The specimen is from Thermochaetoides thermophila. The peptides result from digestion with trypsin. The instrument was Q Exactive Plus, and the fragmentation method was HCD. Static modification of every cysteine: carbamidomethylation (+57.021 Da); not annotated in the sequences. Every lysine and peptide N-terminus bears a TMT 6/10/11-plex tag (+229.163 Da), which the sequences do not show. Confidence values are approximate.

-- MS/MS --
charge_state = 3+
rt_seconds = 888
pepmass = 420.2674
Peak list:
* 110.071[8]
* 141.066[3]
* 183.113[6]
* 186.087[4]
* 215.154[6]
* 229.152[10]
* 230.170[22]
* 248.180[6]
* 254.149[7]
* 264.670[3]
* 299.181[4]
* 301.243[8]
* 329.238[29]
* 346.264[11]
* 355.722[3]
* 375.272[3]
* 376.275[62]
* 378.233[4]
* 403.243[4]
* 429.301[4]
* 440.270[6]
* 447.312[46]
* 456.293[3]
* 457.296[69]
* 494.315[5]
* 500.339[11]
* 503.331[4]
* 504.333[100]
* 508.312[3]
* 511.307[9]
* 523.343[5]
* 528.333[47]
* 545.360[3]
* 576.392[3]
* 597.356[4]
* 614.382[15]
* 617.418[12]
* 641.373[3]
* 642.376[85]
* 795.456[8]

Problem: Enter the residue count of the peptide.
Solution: Its length is 8 residues.

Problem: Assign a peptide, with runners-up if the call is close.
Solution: VQANLGAK
Conf.: 0.99

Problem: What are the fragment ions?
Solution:
- y1+, 376.275
- y2+, 447.312
- y3+, 504.333
- y4+, 617.418
- b1+, 329.238
- b2+, 457.296
- b3+, 528.333
- b4+, 642.376
- b2-NH3+, 440.270
- b3-NH3+, 511.307
- b6-NH3+, 795.456
- a1+, 301.243
- a2+, 429.301
- a3+, 500.339
- a4+, 614.382
- int AN, 186.087
- tag ion, 230.170

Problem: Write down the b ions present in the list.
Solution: b1, b2, b3 and b4.